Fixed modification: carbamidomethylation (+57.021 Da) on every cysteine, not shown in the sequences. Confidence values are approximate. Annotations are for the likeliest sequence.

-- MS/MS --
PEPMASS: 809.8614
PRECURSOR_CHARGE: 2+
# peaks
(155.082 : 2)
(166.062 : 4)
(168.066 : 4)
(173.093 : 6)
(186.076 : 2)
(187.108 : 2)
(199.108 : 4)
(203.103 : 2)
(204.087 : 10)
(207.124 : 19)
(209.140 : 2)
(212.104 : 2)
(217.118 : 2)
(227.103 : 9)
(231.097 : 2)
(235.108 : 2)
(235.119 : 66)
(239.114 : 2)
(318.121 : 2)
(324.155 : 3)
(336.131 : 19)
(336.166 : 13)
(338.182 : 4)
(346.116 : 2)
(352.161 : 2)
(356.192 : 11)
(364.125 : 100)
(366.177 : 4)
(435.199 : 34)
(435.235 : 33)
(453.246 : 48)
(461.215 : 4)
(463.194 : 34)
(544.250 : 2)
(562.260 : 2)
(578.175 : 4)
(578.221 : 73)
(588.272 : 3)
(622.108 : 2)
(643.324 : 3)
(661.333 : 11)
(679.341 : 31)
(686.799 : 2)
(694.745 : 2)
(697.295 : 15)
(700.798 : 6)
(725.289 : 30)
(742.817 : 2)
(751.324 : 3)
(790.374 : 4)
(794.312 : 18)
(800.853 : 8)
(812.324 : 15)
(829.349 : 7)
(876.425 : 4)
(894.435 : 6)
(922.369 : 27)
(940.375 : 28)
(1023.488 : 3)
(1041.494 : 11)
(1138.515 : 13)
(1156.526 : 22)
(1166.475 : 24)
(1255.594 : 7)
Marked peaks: 199.108 = int(PE-CO); 207.124 = int(PH-CO); 227.103 = int(PE); 235.108 = int(FS); 235.119 = int(PH); 239.114 = int(HT); 324.155 = int(PEP); 336.131 = a3; 336.166 = int(PHT); 338.182 = y3-H2O; 346.116 = b3-H2O; 352.161 = int(DHV); 356.192 = y3; 364.125 = b3; 435.199 = a4; 435.235 = y4-H2O; 453.246 = y4; 461.215 = int(PEPH); 463.194 = b4; 562.260 = int(PEPHT); 578.221 = b5; 661.333 = y6-H2O; 679.341 = y6; 697.295 = a6; 700.798 = b12++; 725.289 = b6; 751.324 = b13++; 790.374 = y7-NH3; 794.312 = b7-H2O; 800.853 = p-H2O++; 812.324 = b7; 876.425 = y8-H2O; 894.435 = y8; 922.369 = b8-H2O; 940.375 = b8; 1023.488 = y9-H2O; 1041.494 = y9; 1138.515 = y10-H2O; 1156.526 = y10; 1166.475 = b10; 1255.594 = y11
Top hit: (-17.03)-QDHVDFSQPEPHTV
Posterior probability: 0.99
Mods: cyclisation to pyroglutamate on the N-terminus
Molecular formula: C71H99N19O25
Calculated monoisotopic mass: 1617.7059 Da
Error: +1.4 ppm
Source protein: Semaphorin-7A (Sema7a, Q9QUR8)
Protein positions: 61-74
Observed mass: 1617.708 Da

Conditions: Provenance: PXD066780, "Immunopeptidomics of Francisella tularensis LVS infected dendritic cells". The study identifies MHC class II peptides from Francisella tularensis presented by mouse bone marrow-derived dendritic cells infected with the LVS strain or its dsbA deletion mutant, with lipopolysaccharide-stimulated uninfected cells as controls. It also compares the proteomes of in vitro cultured LVS and LVS dsbA mutant bacteria by label-free quantitation. MHC-II (I-Ab) complexes were immunoprecipitated with Y-3P antibody, acid-eluted and cleaned by SCX and C18 solid-phase extraction. Bacterial pellets were lysed in SDC and digested with Lys-C/trypsin. Nano-LC C18 reversed phase with positive-mode HCD DDA on a Q Exactive. The peptides under study were measured in the absence of a protease digestion step. Tandem mass spectra were obtained on Q Exactive.